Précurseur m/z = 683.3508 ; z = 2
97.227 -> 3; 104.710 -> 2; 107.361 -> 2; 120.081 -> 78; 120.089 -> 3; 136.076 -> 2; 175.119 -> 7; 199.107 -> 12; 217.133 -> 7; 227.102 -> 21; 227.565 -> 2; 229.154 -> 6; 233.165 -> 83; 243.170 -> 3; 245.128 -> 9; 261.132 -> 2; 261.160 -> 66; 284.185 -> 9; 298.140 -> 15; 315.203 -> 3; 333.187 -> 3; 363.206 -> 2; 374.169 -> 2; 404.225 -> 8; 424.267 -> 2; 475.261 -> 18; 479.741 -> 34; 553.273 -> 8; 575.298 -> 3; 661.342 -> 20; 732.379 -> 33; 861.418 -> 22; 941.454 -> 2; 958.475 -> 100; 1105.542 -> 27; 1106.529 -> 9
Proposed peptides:
1) FLFPEAWAAASR 0.99
Chemical formula: C66H92N16O16
Calculated mass: 1364.6877 Da
Explained intensity: 92%
Species: Myxococcus xanthus
Precursor neutral mass: 1364.687 Da
Assigned peaks:
97.227 -> 3 [?]; 104.710 -> 2 [?]; 107.361 -> 2 [?]; 120.081 -> 78 [imm. F]; 120.089 -> 3 [?]; 136.076 -> 2 [?]; 175.119 -> 7 [y1]; 199.107 -> 12 [int PE-28]; 217.133 -> 7 [int FP-28]; 227.102 -> 21 [int PE]; 227.565 -> 2 [?]; 229.154 -> 6 [?]; 233.165 -> 83 [a2]; 243.170 -> 3 [?]; 245.128 -> 9 [int FP]; 261.132 -> 2 [?]; 261.160 -> 66 [b2]; 284.185 -> 9 [?]; 298.140 -> 15 [int PEA]; 315.203 -> 3 [?]; 333.187 -> 3 [y3]; 363.206 -> 2 [?]; 374.169 -> 2 [int FPE]; 404.225 -> 8 [y4]; 424.267 -> 2 [?]; 475.261 -> 18 [y5]; 479.741 -> 34 [y9(2+)]; 553.273 -> 8 [y10(2+)]; 575.298 -> 3 [?]; 661.342 -> 20 [y6]; 732.379 -> 33 [y7]; 861.418 -> 22 [y8]; 941.454 -> 2 [y9-17]; 958.475 -> 100 [y9]; 1105.542 -> 27 [y10]; 1106.529 -> 9 [?]

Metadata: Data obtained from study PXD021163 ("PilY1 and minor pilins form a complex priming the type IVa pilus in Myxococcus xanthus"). The analysed material came from Myxococcus xanthus DK 1622. Sample details: strain: DK1622 derivative. Enzyme: trypsin. MS instrument: Q Exactive.